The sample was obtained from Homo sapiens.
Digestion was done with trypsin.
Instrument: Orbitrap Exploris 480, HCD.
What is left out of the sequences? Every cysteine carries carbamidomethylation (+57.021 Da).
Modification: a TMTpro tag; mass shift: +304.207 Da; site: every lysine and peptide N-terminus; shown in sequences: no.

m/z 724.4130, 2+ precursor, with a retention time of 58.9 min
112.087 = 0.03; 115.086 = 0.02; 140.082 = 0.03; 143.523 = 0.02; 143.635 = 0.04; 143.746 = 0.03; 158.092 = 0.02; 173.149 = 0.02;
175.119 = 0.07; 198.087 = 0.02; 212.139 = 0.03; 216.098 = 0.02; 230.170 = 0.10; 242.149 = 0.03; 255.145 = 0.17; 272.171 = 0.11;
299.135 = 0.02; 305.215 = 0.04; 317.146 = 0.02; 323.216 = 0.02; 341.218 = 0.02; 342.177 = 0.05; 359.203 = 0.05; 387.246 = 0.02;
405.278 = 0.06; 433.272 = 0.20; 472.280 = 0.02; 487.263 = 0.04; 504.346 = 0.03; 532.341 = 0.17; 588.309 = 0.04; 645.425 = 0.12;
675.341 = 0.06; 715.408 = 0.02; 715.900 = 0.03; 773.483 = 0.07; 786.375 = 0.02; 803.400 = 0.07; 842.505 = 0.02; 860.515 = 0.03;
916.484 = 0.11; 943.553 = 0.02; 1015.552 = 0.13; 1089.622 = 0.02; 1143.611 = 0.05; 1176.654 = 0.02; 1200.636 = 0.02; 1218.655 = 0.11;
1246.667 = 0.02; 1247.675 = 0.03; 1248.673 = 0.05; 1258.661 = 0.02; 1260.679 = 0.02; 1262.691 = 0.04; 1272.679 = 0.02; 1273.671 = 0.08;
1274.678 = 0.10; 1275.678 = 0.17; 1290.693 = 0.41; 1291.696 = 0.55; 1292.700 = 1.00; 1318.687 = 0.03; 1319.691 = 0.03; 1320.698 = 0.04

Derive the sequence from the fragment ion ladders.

The precursor at m/z 724.4130, charge 2+, has a neutral mass of 1446.811 Da.

y ladder, starting at 19.018 for water plus a proton, read from the C-terminus:
y1 175.119: +156.101 = R
y2 272.171: +97.052 = P
y3 359.203: +87.032 = S
y4 487.263: +128.060 = Q
y5 588.309: +101.046 = T
y6 675.341: +87.032 = S
y7 803.400: +128.059 = Q
y8 916.484: +113.084 = L/I
y9 1015.552: +99.068 = V
From the last y ion to the whole peptide (MH+): 432.27 = Q with the terminal +304.21

b series, read from the N-terminus, starting from a proton (1.007):
b1 433.272: +432.265 = Q with the terminal +304.21
b2 532.341: +99.069 = V
b3 645.425: +113.084 = L/I
b4 773.483: +128.058 = Q
b5 860.515: +87.032 = S
b7 1089.622: +229.107 = a gap consistent with Q + T
b8 1176.654: +87.032 = S
From the last b ion to the whole peptide (MH+ - H2O): 253.15 = a gap consistent with P + R

Record: peptide QVLQSTQSPR, matched; mass 1446.812 Da, calculated. Telling L from I takes more than these masses.

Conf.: 99%
Fragment assignments: 175.119: y_1; 272.171: y_2; 359.203: y_3; 487.263: y_4; 588.309: y_5; 675.341: y_6; 803.400: y_7; 916.484: y_8; 1015.552: y_9; 433.272: b_1; 532.341: b_2; 645.425: b_3; 773.483: b_4; 860.515: b_5; 1089.622: b_7; 1176.654: b_8; 158.092: y_1-NH3; 255.145: y_2-NH3; 342.177: y_3-NH3; 786.375: y_7-NH3; 842.505: b_5-H2O; 943.553: b_6-H2O; 405.278: a_1; 504.346: a_2; 715.408: precursor-H2O++; 715.900: precursor-NH3++; 299.135: internal QST-H2O; 317.146: internal QST; 341.218: internal VLQ; 112.087: immonium R-NH3; 305.215: intact tag